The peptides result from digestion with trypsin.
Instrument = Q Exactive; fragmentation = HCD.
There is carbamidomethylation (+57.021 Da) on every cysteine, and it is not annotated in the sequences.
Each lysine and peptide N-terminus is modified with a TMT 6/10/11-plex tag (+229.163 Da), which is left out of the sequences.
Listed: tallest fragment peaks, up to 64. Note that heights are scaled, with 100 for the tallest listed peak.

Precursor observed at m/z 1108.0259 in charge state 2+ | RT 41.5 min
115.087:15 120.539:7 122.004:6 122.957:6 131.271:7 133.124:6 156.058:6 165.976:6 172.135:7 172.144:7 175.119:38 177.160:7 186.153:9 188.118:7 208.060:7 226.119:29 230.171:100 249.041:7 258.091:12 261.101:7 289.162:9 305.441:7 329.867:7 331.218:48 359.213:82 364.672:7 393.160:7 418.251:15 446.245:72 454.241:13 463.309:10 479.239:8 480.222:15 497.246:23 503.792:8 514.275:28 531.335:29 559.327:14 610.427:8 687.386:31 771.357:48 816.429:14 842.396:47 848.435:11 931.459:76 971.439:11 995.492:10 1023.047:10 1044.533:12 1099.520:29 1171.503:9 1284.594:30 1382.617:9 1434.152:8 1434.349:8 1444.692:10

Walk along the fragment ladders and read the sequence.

Since the precursor at m/z 1108.0259 has charge 2+, its neutral mass is 2214.037 Da.

y ladder, starting at 19.018 for water plus a proton, read from the C-terminus:
y1 175.119: +156.101 = R
y? 289.162: +114.043 = tentatively N, or G + G
y? 514.275: +225.113 = possibly P + Q
y? 771.357: +257.082 = possibly C(+57.02) + P, or E + Q
y? 842.396: +71.039 = A
y? 971.439: +129.043 = E
y? 1171.503: +200.064 = possibly A + E
y? 1284.594: +113.091 = L/I
The last y ion falls 930.45 short of MH+, which corresponds to an open gap

b ions in order from the N-terminus, measured from a proton (1.007):
b1 359.213: +358.206 = E with the terminal +229.16
b2 446.245: +87.032 = S
b3 559.327: +113.082 = L/I
b4 687.386: +128.059 = Q
b5 816.429: +129.043 = E
b6 931.459: +115.030 = D
b7 1044.533: +113.074 = L/I
b? 1444.692: +400.159 = an open gap

Partial sequence: ESLQEDL[200.064]EA[257.082][225.113][114.043]R. L = Leu or Ile.

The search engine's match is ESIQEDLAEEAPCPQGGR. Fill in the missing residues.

Gap 200.064 -> AE (200.080)
Gap 257.082 -> PC[Carbamidomethyl] (257.083)
Gap 225.113 -> PQ (225.111)
Gap 114.043 -> GG (114.043)
Total: 2214.043 Da calculated, 2214.037 Da from the precursor.

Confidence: almost certain
Fragment annotation: 230.171 [intact tag], 359.213 [b1], 931.459 [b6], 446.245 [b2], 771.357 [y7], 331.218 [a1], 842.396 [y8], 175.119 [y1], 687.386 [b4], 1284.594 [y12], 1099.520 [p-NH3++], 531.335 [a3], 226.119 [int PQ], 514.275 [y5], 497.246 [y5-NH3], 418.251 [a2], 816.429 [b5], 559.327 [b3], 258.091 [int PC], 1044.533 [b7], 971.439 [y9], 1444.692 [b11], 1171.503 [y11], 1382.617 [y13-NH3], 289.162 [y3]